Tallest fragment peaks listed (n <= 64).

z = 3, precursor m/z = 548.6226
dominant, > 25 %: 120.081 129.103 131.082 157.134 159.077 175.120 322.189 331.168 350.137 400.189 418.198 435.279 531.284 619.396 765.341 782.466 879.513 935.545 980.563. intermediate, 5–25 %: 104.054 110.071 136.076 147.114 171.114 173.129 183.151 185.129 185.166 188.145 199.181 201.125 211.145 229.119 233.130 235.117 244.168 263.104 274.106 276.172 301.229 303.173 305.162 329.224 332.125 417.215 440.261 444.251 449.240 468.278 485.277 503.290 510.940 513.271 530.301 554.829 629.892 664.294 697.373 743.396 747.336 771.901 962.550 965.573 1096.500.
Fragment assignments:
mz,ion
175.12,y1 +R
322.19,y2 +F
435.28,y3 +I
619.40,y5 +AI
782.47,y6 +Y
879.51,y7 +P
440.26,y7²⁺
980.56,y8 +T
554.83,y9²⁺ +K
743.40,y12²⁺ +DDF
771.90,y13²⁺ +G
159.08,b2 +TG
274.11,b3 +D
664.29,b6 +DFK
765.34,b7 +T
1096.50,b10 +PYA
305.16,y2-NH3
962.55,y8-H2O
747.34,b7-H2O
131.08,a2
157.13,int AI-CO
185.13,int AI
263.10,int DF
276.17,int FK
120.08,immonium F
136.08,immonium Y
Proposed peptide: TGDDFKTPYAIIFR
P(correct): 99%
Lower-ranked matches: n/a
Mods: none
Molecular formula: C77H114N18O22
Theoretical neutral mass: 1642.8355 Da
Share of listed intensity explained: 51%
Protein match: Threonine--tRNA ligase (thrS, Q6M057)
Species: Methanococcus maripaludis

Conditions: Organisms in this study: Nitratidesulfovibrio vulgaris str. Hildenborough and Methanococcus maripaludis S2. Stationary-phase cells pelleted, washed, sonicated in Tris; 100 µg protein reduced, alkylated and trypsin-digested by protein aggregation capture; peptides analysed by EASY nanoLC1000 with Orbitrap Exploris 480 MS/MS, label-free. Sample details: material: whole cells; medium: CCMA medium, anaerobic, 37 °C; time: stationary phase. For digestion, trypsin was used. Instrument: Orbitrap Exploris 480, HCD.